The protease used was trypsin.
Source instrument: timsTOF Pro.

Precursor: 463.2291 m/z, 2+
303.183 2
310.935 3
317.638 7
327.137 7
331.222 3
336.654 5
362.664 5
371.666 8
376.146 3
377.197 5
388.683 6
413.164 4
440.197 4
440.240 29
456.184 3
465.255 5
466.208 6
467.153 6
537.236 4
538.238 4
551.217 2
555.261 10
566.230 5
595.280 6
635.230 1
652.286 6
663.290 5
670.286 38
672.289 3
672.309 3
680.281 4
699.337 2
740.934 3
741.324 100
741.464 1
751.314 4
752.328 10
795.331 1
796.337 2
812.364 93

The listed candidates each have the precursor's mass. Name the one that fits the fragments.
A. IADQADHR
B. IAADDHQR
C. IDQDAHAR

Answer: B

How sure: 0.99
Peak annotations:
| m/z | ion |
|---|---|
| 741.324 | y6 |
| 812.364 | y7 |
| 670.286 | y5 |
| 440.240 | y3 |
| 555.261 | y4 |
| 327.137 | y5-17^2 |
| 652.286 | y5-18 |
| 538.238 | y4-17 |
| 303.183 | y2 |
| 795.331 | y7-17 |